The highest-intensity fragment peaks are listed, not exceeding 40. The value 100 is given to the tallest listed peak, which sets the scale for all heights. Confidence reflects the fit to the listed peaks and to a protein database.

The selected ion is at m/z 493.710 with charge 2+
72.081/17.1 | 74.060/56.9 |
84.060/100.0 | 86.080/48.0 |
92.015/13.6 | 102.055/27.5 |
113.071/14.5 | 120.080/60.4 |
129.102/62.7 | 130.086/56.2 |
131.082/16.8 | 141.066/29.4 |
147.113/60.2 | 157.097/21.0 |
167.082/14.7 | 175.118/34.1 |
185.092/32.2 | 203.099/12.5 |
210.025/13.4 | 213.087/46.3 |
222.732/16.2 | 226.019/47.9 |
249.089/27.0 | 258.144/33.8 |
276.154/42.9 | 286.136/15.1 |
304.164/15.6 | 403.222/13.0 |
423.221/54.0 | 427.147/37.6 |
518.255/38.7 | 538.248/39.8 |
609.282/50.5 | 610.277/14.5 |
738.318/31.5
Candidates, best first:
1. M[+15.9949]TEADFEK	secure, 99%
PTMs: oxidation on M1 | Chemical formula: C41H63N9O17S | Calculated monoisotopic mass: 985.4063 Da | Bond coverage: 6 of 7 | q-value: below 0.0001 | Protein match: 3-oxoacyl-[acyl-carrier-protein] reductase (fabG, A0A0H2ZMC0) | Residues: 100-107 | Organism: Streptococcus pneumoniae | Precursor neutral mass: 985.405 Da
Peaks accounted for: immonium T 74.060; immonium E 102.055; immonium F 120.080; y1-H2O 129.102; y1-NH3 130.086; y1 147.113; b2-CH4SO 185.092; b2 249.089; y2-H2O 258.144; y2 276.154; y3 423.221; y4 538.248; y5 609.282

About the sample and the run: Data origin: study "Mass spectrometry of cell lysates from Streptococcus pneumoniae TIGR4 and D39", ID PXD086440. Organisms in this study: Streptococcus pneumoniae TIGR4 and Streptococcus pneumoniae D39. The peptides come from proteins digested with trypsin. Acquired on Q Exactive HF.